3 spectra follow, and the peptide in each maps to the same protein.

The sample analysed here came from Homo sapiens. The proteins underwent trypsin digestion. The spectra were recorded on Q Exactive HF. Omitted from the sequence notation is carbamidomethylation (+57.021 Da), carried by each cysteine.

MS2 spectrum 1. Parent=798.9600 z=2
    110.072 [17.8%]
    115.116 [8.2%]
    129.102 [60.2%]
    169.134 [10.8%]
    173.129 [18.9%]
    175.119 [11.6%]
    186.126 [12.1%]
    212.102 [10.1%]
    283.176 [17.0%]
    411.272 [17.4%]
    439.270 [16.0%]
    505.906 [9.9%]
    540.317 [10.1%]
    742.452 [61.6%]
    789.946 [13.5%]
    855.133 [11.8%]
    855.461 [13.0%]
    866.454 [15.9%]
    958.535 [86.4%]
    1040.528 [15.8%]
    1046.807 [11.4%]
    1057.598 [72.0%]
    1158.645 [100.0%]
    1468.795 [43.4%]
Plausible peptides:
1. KGGPVTVTDANLVLGR (very high, 99%)
Fragment assignments: y1 at 175.119 | y7 at 742.452 | y9 at 958.535 | y10 at 1057.598 | y11 at 1158.645 | y15 at 1468.795 | b2 at 186.126 | b5 at 439.270 | b6 at 540.317 | b9 at 855.461 | b11 at 1040.528 | a5 at 411.272 | precursor-H2O++ at 789.946 | int. GGP at 212.102

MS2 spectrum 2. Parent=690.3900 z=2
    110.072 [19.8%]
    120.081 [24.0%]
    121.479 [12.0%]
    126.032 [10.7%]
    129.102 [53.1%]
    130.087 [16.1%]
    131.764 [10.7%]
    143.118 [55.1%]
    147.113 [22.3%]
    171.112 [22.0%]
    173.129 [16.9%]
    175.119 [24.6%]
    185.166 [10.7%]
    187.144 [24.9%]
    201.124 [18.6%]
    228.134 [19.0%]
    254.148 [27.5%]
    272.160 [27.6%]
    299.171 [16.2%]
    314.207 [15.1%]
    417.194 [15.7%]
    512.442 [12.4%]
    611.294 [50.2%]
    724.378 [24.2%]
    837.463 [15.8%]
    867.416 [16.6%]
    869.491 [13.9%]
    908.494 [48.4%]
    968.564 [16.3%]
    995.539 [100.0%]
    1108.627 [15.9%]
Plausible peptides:
1. AVTLSALIYCLR (very high, 99%)
Fragment assignments: y1 at 175.119 | y4 at 611.294 | y5 at 724.378 | y6 at 837.463 | y7 at 908.494 | y8 at 995.539 | y9 at 1108.627 | b2 at 171.112 | b3 at 272.160 | b3-H2O at 254.148 | a2 at 143.118 | int. VT-CO at 173.129 | int. VT at 201.124 | int. VTL at 314.207

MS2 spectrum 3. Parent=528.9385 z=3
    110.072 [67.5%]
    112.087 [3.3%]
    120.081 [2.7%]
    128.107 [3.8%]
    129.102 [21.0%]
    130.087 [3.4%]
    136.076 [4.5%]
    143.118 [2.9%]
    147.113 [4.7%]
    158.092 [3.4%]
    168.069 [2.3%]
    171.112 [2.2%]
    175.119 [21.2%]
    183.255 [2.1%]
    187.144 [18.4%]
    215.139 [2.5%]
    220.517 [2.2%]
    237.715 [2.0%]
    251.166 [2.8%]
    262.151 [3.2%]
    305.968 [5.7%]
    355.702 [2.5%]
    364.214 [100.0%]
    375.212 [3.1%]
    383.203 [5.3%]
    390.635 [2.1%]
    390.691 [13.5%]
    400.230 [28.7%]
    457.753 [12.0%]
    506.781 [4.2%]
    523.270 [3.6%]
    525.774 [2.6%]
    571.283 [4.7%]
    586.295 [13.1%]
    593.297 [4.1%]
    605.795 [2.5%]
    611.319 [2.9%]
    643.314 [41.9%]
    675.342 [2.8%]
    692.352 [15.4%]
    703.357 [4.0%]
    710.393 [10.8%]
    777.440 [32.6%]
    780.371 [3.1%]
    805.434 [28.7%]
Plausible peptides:
1. AFRPYGLHGGEPGAR (very high, 99%)
Fragment assignments: y1 at 175.119 | y4 at 400.230 | y6 at 586.295 | y7 at 643.314 | y8 at 780.371 | y8++ at 390.691 | y12++ at 605.795 | b3 at 375.212 | b6 at 692.352 | b7 at 805.434 | b11++ at 593.297 | y1-NH3 at 158.092 | y4-NH3 at 383.203 | y13-NH3++ at 675.342 | a7 at 777.440 | int. GL-CO at 143.118 | int. GL at 171.112 | Imm-H at 110.072 | Imm-R-NH3 at 112.087 | Imm-F at 120.081 | Imm-Y at 136.076

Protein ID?
5-oxoprolinase (OPLAH, O14841).

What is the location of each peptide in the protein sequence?
KGGPVTVTDANLVLGR (385-400), AVTLSALIYCLR (1029-1040), AFRPYGLHGGEPGAR (1200-1214).

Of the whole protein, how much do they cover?
The coverage comes to 43 of 1288 residues, or 3%.